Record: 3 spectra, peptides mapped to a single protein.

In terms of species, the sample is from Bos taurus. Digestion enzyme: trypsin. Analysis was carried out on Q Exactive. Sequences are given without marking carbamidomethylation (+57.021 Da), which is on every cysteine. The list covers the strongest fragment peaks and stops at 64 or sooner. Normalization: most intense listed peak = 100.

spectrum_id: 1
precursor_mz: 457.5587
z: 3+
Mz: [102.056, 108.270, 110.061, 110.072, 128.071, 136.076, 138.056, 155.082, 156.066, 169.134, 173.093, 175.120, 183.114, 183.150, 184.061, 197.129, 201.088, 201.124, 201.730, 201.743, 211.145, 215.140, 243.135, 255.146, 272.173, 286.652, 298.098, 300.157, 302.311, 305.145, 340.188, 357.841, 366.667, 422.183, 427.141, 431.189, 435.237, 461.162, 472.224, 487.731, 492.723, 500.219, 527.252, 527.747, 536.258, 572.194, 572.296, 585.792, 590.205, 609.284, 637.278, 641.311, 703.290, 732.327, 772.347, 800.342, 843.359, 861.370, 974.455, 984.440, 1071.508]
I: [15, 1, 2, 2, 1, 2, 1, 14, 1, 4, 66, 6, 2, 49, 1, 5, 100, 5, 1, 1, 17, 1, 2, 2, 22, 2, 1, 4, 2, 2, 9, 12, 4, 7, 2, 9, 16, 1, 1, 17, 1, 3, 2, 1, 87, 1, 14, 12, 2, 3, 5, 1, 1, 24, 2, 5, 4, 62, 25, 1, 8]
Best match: AEVPIECHYPR (prob. 99%)
What each peak is: immonium E at 102.056 | immonium H at 110.072 | immonium Y at 136.076 | int(VP-CO) at 169.134 | a2 at 173.093 | y1 at 175.120 | int(PI-CO) at 183.150 | int(VP) at 197.129 | b2 at 201.088 | int(PI) at 211.145 | int(IE-CO) at 215.140 | int(IE) at 243.135 | y2-NH3 at 255.146 | y2 at 272.173 | y4++ at 286.652 | int(CH) at 298.098 | b3 at 300.157 | int(PIE) at 340.188 | y8+++ at 357.841 | y5++ at 366.667 | y6-H2O++ at 422.183 | int(ECH) at 427.141 | y6++ at 431.189 | y3 at 435.237 | int(CHY) at 461.162 | y7++ at 487.731 | int(PIEC) at 500.219 | y8-H2O++ at 527.252 | y8-NH3++ at 527.747 | y8++ at 536.258 | y4 at 572.296 | y9++ at 585.792 | int(ECHY) at 590.205 | int(PIECH) at 637.278 | y10-H2O++ at 641.311 | y5 at 732.327 | int(PIECHY) at 800.342 | y6-H2O at 843.359 | y6 at 861.370 | y7 at 974.455 | y8 at 1071.508

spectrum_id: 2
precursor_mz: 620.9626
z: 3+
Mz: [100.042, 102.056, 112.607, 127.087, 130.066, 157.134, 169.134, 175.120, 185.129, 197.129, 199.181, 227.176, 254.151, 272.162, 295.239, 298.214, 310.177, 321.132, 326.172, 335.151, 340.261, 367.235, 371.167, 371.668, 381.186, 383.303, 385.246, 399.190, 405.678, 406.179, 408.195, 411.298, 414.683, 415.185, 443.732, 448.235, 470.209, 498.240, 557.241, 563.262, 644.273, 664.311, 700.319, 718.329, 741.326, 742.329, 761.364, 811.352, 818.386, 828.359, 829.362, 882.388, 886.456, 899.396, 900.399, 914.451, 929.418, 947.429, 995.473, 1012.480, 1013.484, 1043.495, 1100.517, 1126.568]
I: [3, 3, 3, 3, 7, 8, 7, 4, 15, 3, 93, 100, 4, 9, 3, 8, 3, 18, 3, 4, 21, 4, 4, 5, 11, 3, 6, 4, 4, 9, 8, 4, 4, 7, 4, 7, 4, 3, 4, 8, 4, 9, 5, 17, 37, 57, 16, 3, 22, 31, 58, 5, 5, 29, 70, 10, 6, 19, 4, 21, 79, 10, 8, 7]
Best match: SSNRWSPVEGPTDICR (prob. 99%)
What each peak is: immonium E at 102.056 | y1 at 175.120 | y2 at 335.151 | y6++ at 381.186 | b7-H2O++ at 399.190 | b7++ at 408.195 | y3 at 448.235 | y4 at 563.262 | y5 at 664.311 | b6-H2O at 700.319 | b6 at 718.329 | y6 at 761.364 | y7 at 818.386 | a8 at 886.456 | b8 at 914.451 | y8-H2O at 929.418 | y8 at 947.429 | b9 at 1043.495 | b10 at 1100.517

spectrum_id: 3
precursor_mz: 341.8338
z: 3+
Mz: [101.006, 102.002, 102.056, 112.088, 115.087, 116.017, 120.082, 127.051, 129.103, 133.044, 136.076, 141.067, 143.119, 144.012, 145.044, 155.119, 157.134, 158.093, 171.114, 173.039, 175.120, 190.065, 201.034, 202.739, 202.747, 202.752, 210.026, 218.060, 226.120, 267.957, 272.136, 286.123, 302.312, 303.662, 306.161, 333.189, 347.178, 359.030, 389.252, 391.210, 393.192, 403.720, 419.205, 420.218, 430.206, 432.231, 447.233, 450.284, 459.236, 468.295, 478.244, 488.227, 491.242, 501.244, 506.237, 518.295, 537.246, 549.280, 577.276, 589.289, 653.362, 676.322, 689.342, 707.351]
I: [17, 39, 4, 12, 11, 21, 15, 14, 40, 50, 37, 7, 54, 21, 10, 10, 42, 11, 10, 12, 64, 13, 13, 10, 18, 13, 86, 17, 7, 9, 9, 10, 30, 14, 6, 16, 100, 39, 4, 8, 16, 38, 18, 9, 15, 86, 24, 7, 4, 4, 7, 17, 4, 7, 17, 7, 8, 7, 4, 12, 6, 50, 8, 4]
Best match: CGISGRSMR (prob. 99%)
What each peak is: immonium R-NH3 at 112.088 | a1 at 133.044 | y1-NH3 at 158.093 | y1 at 175.120 | a2 at 190.065 | b2 at 218.060 | y5++ at 303.662 | y2 at 306.161 | y6++ at 347.178 | y3 at 393.192 | y7++ at 403.720 | y8++ at 432.231 | y5-NH3 at 589.289 | y6-NH3 at 676.322

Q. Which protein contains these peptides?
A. Zona pellucida sperm-binding protein 3 (ZP3, P48830).

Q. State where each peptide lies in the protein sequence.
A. AEVPIECHYPR (133-143), SSNRWSPVEGPTDICR (304-319), CGISGRSMR (326-334).

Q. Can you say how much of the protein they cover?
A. Of the 421 residues in the protein, the peptides cover 36, or 9%.